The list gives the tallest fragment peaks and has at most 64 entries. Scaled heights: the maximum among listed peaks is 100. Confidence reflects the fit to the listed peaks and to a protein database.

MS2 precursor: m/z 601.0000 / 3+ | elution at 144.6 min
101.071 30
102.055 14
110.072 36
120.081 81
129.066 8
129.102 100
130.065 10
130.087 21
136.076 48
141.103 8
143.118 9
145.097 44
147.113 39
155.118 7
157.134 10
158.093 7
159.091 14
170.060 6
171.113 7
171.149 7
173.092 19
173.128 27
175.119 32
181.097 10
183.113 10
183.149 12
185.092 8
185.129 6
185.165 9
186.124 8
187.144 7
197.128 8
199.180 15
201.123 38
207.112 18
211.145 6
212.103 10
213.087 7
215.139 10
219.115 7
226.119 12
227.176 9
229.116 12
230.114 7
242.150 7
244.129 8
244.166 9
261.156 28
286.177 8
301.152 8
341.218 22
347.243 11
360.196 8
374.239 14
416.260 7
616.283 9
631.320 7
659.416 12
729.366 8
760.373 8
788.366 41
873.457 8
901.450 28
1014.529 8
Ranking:
1. TAGSRWELIQTALLNK, probability 90%
Modifications: none
Calculated monoisotopic mass: 1799.9894 Da
Explained intensity: 47%
From protein: Poly(ADP-ribose) glycohydrolase (PARG, Q86W56)
Order not fixed by the main ion series: T1-A2, S4-E7, T11-A12
Assigned peaks:
129.10 y1-18
145.10 a2
788.37 b7
147.11 y1
101.07 imm Q
261.16 y2
901.45 b8
341.22 internal-LLN
130.09 y1-17
173.09 b2
374.24 y3
159.09 imm W
102.06 imm E
659.42 y6
212.10 b3-18
244.17 y4^2
244.13 y2-17
760.37 a7
1014.53 b9
286.18 internal-TAL
873.46 a8
301.15 internal-QTA
230.11 b3

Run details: The sample originates from Homo sapiens. Sample details: strain: HUVEC (primary human umbilical vein endothelial cells); material: endothelial cells; treatment: interleukin 1-beta; extract: cytoplasmic fraction; method: Q Exactive, data-dependent acquisition, label-free. The peptides come from proteins digested with trypsin. Peptides were fragmented with HCD.